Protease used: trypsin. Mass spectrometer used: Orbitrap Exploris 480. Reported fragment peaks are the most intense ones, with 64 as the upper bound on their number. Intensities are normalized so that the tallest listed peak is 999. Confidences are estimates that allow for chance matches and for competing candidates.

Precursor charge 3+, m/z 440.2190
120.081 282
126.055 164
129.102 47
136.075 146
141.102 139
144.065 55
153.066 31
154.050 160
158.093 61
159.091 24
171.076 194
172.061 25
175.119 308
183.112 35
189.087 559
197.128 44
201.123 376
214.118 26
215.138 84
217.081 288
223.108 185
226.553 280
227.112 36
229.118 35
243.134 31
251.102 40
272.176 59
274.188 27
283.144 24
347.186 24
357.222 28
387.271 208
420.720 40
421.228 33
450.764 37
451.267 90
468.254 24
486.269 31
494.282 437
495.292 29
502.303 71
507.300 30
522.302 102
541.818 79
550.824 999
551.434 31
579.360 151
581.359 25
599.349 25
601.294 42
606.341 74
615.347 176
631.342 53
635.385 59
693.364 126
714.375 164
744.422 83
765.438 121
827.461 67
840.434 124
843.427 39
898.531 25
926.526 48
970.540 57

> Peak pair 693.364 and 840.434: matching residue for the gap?
Here the gap is 147.070, a match for phenylalanine (F) with its residue mass of 147.068.

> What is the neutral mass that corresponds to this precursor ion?
The expression (m/z − 1.00728) × 3 evaluates to 1317.635 Da.

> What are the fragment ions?
y1 (175.119); y4 (507.300); y6 (693.364); y6++ (347.186); y7 (840.434); y7++ (420.720); b2 (229.118); y1-NH3 (158.093); a2 (201.123); Imm-F (120.081); Imm-Y (136.075)

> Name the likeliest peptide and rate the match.
DLSYFGEFGKR, confident

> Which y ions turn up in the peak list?
y1, y4, y6 and y7.